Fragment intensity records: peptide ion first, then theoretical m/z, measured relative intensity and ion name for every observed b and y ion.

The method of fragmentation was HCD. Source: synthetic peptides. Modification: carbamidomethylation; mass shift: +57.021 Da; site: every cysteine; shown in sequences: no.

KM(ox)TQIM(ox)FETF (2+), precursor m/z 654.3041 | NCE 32
166.0863:771 [y1]
267.1339:1000 [y2]
276.1376:83 [b2]
309.6676:78 [b5(2+)]
377.1853:43 [b3]
383.1853:294 [b6(2+)]
456.7195:40 [b7(2+)]
505.2439:157 [b4]
543.2449:22 [y4]
571.7646:48 [b9(2+)]
618.3279:492 [b5]
765.3633:507 [b6]
912.4318:238 [b7]
1041.4744:242 [b8]
1142.5221:32 [b9]

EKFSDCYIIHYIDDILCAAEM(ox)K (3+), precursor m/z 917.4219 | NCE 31
147.1128:269 [y1]
258.1448:402 [b2]
294.1482:1000 [y2]
405.2133:881 [b3]
423.1908:302 [y3]
492.2453:142 [b4]
494.2279:434 [y4]
565.2650:438 [y5]
607.2722:298 [b5]
647.3002:729 [b10(2+)]
647.8045:492 [y11(2+)]
725.2957:663 [y6]
728.8319:392 [b11(2+)]
729.3362:440 [y12(2+)]
785.3740:128 [b12(2+)]
797.8657:565 [y13(2+)]
838.3798:664 [y7]
842.8875:141 [b13(2+)]
854.4077:191 [y14(2+)]
900.4009:522 [b14(2+)]
910.9497:71 [y15(2+)]
930.3662:132 [b7]
951.4638:285 [y8]
956.9429:258 [b15(2+)]
992.4814:78 [y16(2+)]
1013.4850:133 [b16(2+)]
1043.4503:269 [b8]
1066.4907:364 [y9]
1072.4967:250 [y17(2+)]
1129.0188:63 [b18(2+)]
1130.0101:164 [y18(2+)]
1156.5343:408 [b9]
1164.5374:140 [b19(2+)]
1173.5261:468 [y19(2+)]
1181.5177:597 [y10]
1229.0587:68 [b20(2+)]
1247.0604:648 [y20(2+)]
1293.5933:139 [b10]
1294.6018:623 [y11]
1457.6650:469 [y12]
1594.7240:229 [y13]

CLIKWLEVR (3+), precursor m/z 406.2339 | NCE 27
175.1190:177 [y1]
258.6606:34 [y4(2+)]
274.1220:302 [b2]
274.1874:349 [y2]
351.1938:60 [b5(2+)]
351.7003:32 [y5(2+)]
387.2061:119 [b3]
403.2299:976 [y3]
407.7358:36 [b6(2+)]
415.7478:454 [y6(2+)]
472.2898:277 [y7(2+)]
515.3010:57 [b4]
516.3140:651 [y4]
528.8318:134 [y8(2+)]
701.3803:108 [b5]
702.3933:1000 [y5]
830.4883:117 [y6]

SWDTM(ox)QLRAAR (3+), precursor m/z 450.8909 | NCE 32
175.1190:150 [y1]
237.1508:8 [y4(2+)]
274.1186:238 [b2]
293.6928:23 [y5(2+)]
317.1932:47 [y3]
357.7221:46 [y6(2+)]
389.1456:10 [b3]
431.2398:46 [y7(2+)]
481.7636:361 [y8(2+)]
539.2771:1000 [y9(2+)]
632.3168:72 [y10(2+)]

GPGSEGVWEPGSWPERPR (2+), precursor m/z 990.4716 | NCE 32
175.1190:129 [y1]
272.1717:208 [y2]
299.1350:84 [b4]
428.1776:84 [b5]
428.2728:245 [y3]
541.2805:232 [y9(2+)]
584.2675:134 [b7]
654.3682:124 [y5]
698.8415:99 [y11(2+)]
770.3468:88 [b8]
776.8864:775 [y13(2+)]
840.4475:88 [y6]
841.4077:104 [y14(2+)]
884.9237:91 [y15(2+)]
899.3893:249 [b9]
913.4344:330 [y16(2+)]
1081.5537:1000 [y9]
1210.5963:136 [y10]
1396.6757:176 [y11]
1708.7714:97 [b16]

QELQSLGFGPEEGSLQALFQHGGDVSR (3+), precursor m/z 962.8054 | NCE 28
175.1190:58 [y1]
258.1085:257 [b2]
262.1510:38 [y2]
361.2194:103 [y3]
364.1777:23 [y7(2+)]
371.1925:253 [b3]
499.2511:102 [b4]
501.7412:43 [y9(2+)]
533.2678:50 [y5]
558.2833:20 [y10(2+)]
586.2831:54 [b5]
590.2892:145 [y6]
657.8311:23 [y12(2+)]
699.3672:70 [b6]
714.3731:25 [y13(2+)]
727.3482:165 [y7]
756.3887:46 [b7]
757.8892:20 [y14(2+)]
786.3999:97 [y15(2+)]
850.9212:62 [y16(2+)]
855.4067:71 [y8]
903.4570:60 [b8]
960.4785:24 [b9]
992.4796:802 [y19(2+)]
1002.4752:142 [y9]
1066.0138:274 [y20(2+)]
1094.5245:1000 [y21(2+)]
1115.5592:106 [y10]
1151.0665:263 [y22(2+)]
1186.5739:139 [b11]
1186.5963:139 [y11]
1194.5825:367 [y23(2+)]
1258.6118:104 [y24(2+)]
1314.6549:56 [y12]
1315.1539:97 [y25(2+)]
1571.7925:39 [y15]

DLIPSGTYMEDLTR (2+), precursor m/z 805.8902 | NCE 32
175.1190:76 [y1]
229.1183:426 [b2]
342.2024:64 [b3]
389.2507:100 [y3]
504.2776:46 [y4]
633.3203:84 [y5]
635.2926:390 [y11(2+)]
691.8347:16 [y12(2+)]
764.3607:149 [y6]
927.4241:148 [y7]
1028.4717:57 [y8]
1085.4932:228 [y9]
1172.5253:337 [y10]
1269.5780:1000 [y11]

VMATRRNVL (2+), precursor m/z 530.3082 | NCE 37
132.1019:452 [y1]
231.1162:839 [b2]
358.2052:282 [b6(2+)]
415.2267:1000 [b7(2+)]
480.7740:268 [y8(2+)]
501.3144:364 [y4]

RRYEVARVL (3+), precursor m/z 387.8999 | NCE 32
132.1019:187 [y1]
157.1084:202 [b2(2+)]
231.1703:69 [y2]
238.6400:24 [b3(2+)]
303.1613:345 [b4(2+)]
313.2095:34 [b2]
352.6956:152 [b5(2+)]
387.2714:1000 [y3]
458.3085:872 [y4]
466.2647:39 [b7(2+)]
476.2728:31 [b3]
557.3770:512 [y5]
686.4196:136 [y6]
704.3839:13 [b5]
775.4210:43 [b6]
849.4828:122 [y7]

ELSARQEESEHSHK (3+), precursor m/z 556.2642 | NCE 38
147.1128:163 [y1]
243.1339:90 [b2]
254.6350:53 [y4(2+)]
284.1717:251 [y2]
362.6723:92 [y6(2+)]
371.2037:275 [y3]
427.1936:48 [y7(2+)]
508.2627:197 [y4]
633.7947:46 [y10(2+)]
637.3052:81 [y5]
648.7944:250 [b11(2+)]
669.3133:150 [y11(2+)]
712.8293:1000 [y12(2+)]
724.3373:161 [y6]
760.8398:148 [b13(2+)]
769.3713:183 [y13(2+)]
1159.5226:56 [b10]

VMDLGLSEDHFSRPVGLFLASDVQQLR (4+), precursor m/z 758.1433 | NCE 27
175.1190:18 [y1]
231.1162:73 [b2]
288.2030:14 [y2]
322.1979:11 [y5(2+)]
346.1431:70 [b3]
416.2616:39 [y3]
423.2274:15 [y7(2+)]
544.3202:98 [y4]
618.6453:11 [b17(3+)]
643.3886:82 [y5]
667.6682:16 [b18(3+)]
705.3629:36 [b19(3+)]
758.4155:1000 [y6]
801.0801:33 [y21(3+)]
845.4476:200 [y7]
857.7820:95 [y23(3+)]
895.4767:90 [y24(3+)]
916.4847:130 [y8]
927.4644:81 [b17(2+)]
933.8190:460 [y25(3+)]
977.4991:129 [y26(3+)]
1000.9986:191 [b18(2+)]
1029.5687:20 [y9]
1057.5406:110 [b19(2+)]
1093.0592:77 [b20(2+)]
1093.0792:77 [y19(2+)]
1194.0886:63 [b22(2+)]